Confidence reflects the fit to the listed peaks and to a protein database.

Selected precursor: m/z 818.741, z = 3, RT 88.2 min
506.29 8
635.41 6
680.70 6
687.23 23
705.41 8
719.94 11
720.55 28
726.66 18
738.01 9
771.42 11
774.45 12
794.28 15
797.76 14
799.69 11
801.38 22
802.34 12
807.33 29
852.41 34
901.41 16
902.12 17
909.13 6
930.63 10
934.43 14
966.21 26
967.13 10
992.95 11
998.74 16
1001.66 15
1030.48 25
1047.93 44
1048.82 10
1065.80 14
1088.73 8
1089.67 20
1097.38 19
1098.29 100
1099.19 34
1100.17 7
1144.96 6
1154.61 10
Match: MQTYEVDLNKC(+57.02)GPM(+15.99)VLDALIK - 0.99
Modified residues: carbamidomethylation on C11 and oxidation on M14; Share of listed intensity explained: 42%; Backbone bonds with an ion: 8 of 20; Precursor neutral mass: 2453.201 Da
Peak identities: {"b(4)-H2O": 506.29, "b(5)-H2O": 635.41, "y(12) 2+": 680.70, "b(12) 2+": 720.55, "y(13) 2+": 738.01, "y(7)": 771.42, "y(15) 2+": 852.41, "y(16) 2+ or y(8)-NH3": 901.41, "y(17) 2+": 966.21, "y(18) 2+": 1047.93, "y(19) 2+ or b(19) 2+": 1098.29, "b(20) 2+": 1154.61}

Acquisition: The runs appear to be MaxQuant result tables from an Orbitrap Elite acquisition labelled 'Sol', possibly a soluble fraction, numbered 2 to 6. The protein sample was treated with trypsin for digestion. Low-resolution MS/MS; allow 0.5 m/z on fragment masses.